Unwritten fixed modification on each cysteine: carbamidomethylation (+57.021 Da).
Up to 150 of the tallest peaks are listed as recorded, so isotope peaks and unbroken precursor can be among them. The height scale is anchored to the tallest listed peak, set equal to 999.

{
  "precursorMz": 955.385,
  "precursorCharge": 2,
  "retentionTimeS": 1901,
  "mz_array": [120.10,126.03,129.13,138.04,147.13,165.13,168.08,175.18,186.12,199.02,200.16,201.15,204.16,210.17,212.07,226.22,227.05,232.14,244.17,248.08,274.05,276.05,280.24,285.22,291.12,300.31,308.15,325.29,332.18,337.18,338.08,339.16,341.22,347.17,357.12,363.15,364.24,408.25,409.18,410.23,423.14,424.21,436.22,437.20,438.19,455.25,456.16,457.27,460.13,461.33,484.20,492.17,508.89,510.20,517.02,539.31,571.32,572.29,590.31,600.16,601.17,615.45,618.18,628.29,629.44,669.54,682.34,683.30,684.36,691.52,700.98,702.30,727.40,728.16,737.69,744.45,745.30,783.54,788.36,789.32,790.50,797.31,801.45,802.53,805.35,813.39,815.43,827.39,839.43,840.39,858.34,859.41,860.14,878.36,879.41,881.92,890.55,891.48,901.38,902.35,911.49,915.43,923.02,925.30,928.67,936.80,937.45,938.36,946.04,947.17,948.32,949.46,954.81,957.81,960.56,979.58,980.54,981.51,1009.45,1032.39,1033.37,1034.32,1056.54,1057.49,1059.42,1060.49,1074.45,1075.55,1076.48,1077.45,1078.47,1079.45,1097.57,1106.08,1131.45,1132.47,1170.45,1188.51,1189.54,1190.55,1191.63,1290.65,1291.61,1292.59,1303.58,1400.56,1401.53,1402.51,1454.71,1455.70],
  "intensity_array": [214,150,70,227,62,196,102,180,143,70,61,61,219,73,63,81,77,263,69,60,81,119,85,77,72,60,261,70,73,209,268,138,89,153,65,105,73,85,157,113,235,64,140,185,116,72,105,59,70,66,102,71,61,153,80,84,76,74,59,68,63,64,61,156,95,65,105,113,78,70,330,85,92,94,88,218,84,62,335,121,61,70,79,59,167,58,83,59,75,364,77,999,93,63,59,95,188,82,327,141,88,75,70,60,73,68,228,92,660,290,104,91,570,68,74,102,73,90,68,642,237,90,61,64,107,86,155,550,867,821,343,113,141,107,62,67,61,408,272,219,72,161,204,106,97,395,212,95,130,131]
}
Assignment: FCDSPDGVMLCGSHDGR (0.99)
Modified residues: only the fixed ones | Formula: C76H116N24O28S3 | Calculated mass: 1908.7553 Da | Bond coverage: 16 of 16 | From protein: Reelin (RELN, P78509) | Residues: 2722-2738 | Precursor neutral mass: 1908.755 Da | Residues whose order the peaks leave open: none
Peak labels:
  175.18 y1 +R
  232.14 y2 +G
  347.17 y3 +D
  484.20 y4 +H
  571.32 y5 +S
  628.29 y6 +G
  788.36 y7 +C
  901.38 y8 +L
  1032.39 y9 +M
  1131.45 y10 +V
  1188.51 y11 +G
  1303.58 y12 +D
  1400.56 y13 +P
  700.98 y13(2+)
  744.45 y14(2+) +S
  881.92 y16(2+) +CD
  308.15 b2 +FC
  423.14 b3 +D
  510.20 b4 +S
  878.36 b8
  1009.45 b9 +M
  1170.45 y11-H2O
  492.17 b4-H2O
  946.04 p-H2O(2+)
  424.21 b3 isotope
  789.32 y7 isotope
  902.35 y8 isotope
  1033.37 y9 isotope
  1189.54 y11 isotope
  1401.53 y13 isotope

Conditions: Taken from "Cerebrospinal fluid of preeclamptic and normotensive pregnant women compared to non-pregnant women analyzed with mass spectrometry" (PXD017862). The sample originates from Homo sapiens. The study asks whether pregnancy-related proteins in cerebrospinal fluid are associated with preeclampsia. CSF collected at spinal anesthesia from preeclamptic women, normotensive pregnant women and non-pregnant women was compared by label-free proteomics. Sample conditions: material: cerebrospinal fluid; clinical group: preeclampsia. Protease: trypsin. Analysis was carried out on Orbitrap Fusion Lumos. Expect fragment mass errors of up to 0.5 m/z.